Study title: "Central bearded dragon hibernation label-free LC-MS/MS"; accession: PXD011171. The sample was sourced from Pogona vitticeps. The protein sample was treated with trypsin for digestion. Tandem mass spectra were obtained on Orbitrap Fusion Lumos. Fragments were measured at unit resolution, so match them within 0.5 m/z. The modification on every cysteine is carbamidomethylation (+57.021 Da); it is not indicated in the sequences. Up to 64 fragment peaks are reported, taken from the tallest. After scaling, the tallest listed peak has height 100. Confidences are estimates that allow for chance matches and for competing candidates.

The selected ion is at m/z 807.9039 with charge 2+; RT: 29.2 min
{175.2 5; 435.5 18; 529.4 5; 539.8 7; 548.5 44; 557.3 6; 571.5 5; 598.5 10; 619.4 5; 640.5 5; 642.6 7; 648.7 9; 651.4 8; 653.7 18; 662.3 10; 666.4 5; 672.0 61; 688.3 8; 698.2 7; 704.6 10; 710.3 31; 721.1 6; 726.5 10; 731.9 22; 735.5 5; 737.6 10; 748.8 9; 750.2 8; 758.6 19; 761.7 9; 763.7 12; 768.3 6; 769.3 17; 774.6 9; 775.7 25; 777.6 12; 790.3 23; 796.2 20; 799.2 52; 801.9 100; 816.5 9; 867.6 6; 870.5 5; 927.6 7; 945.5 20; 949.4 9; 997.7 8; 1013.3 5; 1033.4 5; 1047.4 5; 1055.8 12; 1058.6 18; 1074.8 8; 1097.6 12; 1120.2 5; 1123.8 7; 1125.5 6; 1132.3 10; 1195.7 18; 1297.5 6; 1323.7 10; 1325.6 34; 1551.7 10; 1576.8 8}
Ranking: {"YQQHLEQKEQQR": "99%"}
Mods: none
Molecular formula: C68H107N23O23
Mass error: +1.4 ppm
Cleavages seen: 8 of 11
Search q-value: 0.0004
Protein match: WD repeat-containing protein 47 isoform X1 (WDR47, A0A6J0SZY9)
Location: 437-448
Order not shown by the fragments: K8-Q11
Fragment annotation:
{175.2 5 [y1]; 435.5 18 [none]; 529.4 5 [a4]; 539.8 7 [none]; 548.5 44 [none]; 557.3 6 [b4]; 571.5 5 [none]; 598.5 10 [y9++]; 619.4 5 [none]; 640.5 5 [none]; 642.6 7 [none]; 648.7 9 [none]; 651.4 8 [none]; 653.7 18 [none]; 662.3 10 [y10++]; 666.4 5 [none]; 672.0 61 [none]; 688.3 8 [y5]; 698.2 7 [none]; 704.6 10 [none]; 710.3 31 [none]; 721.1 6 [b11++]; 726.5 10 [y11++]; 731.9 22 [none]; 735.5 5 [none]; 737.6 10 [none]; 748.8 9 [none]; 750.2 8 [none]; 758.6 19 [none]; 761.7 9 [none]; 763.7 12 [none]; 768.3 6 [none]; 769.3 17 [none]; 774.6 9 [none]; 775.7 25 [none]; 777.6 12 [none]; 790.3 23 [none]; 796.2 20 [none]; 799.2 52 [precursor-H2O++]; 801.9 100 [none]; 816.5 9 [y6]; 867.6 6 [none]; 870.5 5 [none]; 927.6 7 [none]; 945.5 20 [y7]; 949.4 9 [none]; 997.7 8 [none]; 1013.3 5 [none]; 1033.4 5 [none]; 1047.4 5 [none]; 1055.8 12 [none]; 1058.6 18 [y8]; 1074.8 8 [none]; 1097.6 12 [none]; 1120.2 5 [none]; 1123.8 7 [none]; 1125.5 6 [none]; 1132.3 10 [none]; 1195.7 18 [y9]; 1297.5 6 [none]; 1323.7 10 [y10]; 1325.6 34 [none]; 1551.7 10 [none]; 1576.8 8 [none]}